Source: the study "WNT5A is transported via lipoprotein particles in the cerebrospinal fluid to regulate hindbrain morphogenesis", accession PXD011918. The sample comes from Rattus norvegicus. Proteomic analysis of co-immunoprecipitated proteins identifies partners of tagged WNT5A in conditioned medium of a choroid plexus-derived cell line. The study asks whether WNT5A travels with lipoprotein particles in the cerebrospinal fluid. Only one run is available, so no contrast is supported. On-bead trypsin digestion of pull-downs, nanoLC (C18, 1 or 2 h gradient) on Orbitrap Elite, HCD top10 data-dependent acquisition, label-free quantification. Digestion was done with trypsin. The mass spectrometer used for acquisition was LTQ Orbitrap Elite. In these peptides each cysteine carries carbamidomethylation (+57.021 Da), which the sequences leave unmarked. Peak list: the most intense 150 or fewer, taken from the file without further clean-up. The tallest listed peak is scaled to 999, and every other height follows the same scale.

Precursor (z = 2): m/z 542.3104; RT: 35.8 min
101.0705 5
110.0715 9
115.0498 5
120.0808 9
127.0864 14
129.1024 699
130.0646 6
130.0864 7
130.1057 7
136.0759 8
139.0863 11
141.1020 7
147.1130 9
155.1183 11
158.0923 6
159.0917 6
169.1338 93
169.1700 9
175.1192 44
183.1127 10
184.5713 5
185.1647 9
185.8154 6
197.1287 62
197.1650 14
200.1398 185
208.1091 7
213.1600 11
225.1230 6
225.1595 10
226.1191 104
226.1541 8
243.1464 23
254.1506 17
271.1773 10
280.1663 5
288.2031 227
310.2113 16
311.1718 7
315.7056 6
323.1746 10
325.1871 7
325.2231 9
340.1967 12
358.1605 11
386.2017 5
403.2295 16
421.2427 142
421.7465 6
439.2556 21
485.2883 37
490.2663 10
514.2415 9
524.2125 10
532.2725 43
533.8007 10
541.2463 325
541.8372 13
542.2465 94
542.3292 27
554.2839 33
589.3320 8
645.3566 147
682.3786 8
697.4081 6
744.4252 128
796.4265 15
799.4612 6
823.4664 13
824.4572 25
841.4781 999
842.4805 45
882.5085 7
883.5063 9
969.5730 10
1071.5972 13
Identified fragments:
115.0498	b(1)
158.0923	y(1)-NH3
169.1338	int PV-CO
175.1192	y(1)
185.1647	int VL-CO
197.1287	int PV
213.1600	int VL
226.1191	b(2)-NH3
226.1541	int KP
243.1464	b(2)
271.1773	y(2)-NH3
288.2031	y(2)
310.2113	int PVL
323.1746	b(3)-NH3
325.2231	int KPV
340.1967	b(3)
358.1605	int LED
386.2017	y(3)-NH3
403.2295	y(3)
421.2427	y(7)++
421.7465	y(7)++ iso1
439.2556	int PVLE
485.2883	y(8)++
532.2725	y(4)
533.8007	parent-NH3++
554.2839	int PVLED
645.3566	y(5)
744.4252	y(6)
796.4265	b(7)
823.4664	y(7)-H2O
824.4572	y(7)-NH3
841.4781	y(7)
842.4805	y(7) iso1
969.5730	y(8)
Sequence: [Carbamyl]-AKPVLEDLR, 0.85; or anything else, 0.15
Modified residues: carbamylation on the N-terminus | Elemental formula: C47H82N14O15 | Calculated mass: 1082.6084 Da | Error: -2.0 ppm | Cleavages seen: 8 of 8 | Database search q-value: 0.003 | Order not shown by the fragments: none